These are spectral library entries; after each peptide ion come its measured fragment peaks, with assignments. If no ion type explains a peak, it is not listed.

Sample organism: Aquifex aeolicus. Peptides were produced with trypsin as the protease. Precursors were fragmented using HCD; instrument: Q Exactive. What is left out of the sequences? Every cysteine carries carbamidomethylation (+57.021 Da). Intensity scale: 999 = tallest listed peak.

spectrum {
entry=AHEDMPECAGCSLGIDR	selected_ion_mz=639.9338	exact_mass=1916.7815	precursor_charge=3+
n,Mass,Abundance,ion
1,948.460,268,y9
2,877.419,911,y8
3,820.403,229,y7
4,660.368,491,y6
5,584.214,999,b5
6,573.338,240,y5
7,460.249,653,y4
8,453.175,286,b4
9,175.119,648,y1
}
Confidence: confident

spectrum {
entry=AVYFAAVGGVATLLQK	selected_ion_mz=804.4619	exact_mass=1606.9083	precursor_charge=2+
n,Mass,Abundance,ion
1,1274.750,147,y13
2,1127.680,325,y12
3,1056.641,407,y11
4,985.605,422,y10
5,886.535,999,y9
6,829.513,267,y8
7,673.428,159,y6
8,623.318,263,b6
9,602.390,142,y5
10,595.323,81,a6
11,552.280,180,b5
12,501.340,122,y4
13,389.218,71,int. FAAV
14,388.256,162,y3
15,382.175,185,int. YFA
16,334.176,297,b3
17,311.139,123,int. YF
18,290.150,114,int. FAA
19,283.143,145,int. YF-CO
20,275.171,101,y2
21,263.139,70,int. VY
22,258.144,80,y2-NH3
23,242.150,77,int. LQ
24,171.113,122,b2
}
Confidence: confident

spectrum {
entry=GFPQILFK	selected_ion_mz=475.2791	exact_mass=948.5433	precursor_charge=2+
n,Mass,Abundance,ion
1,745.460,732,y6
2,648.408,114,y5
3,520.345,257,y4
4,452.286,152,int. PQIL
5,407.264,123,y3
6,373.232,972,y6^2+
7,364.719,225,y6-NH3^2+
8,339.201,385,int. PQI
9,294.181,225,y2
10,226.117,374,int. PQ
11,205.098,112,b2
12,177.102,999,a2
}
Confidence: confident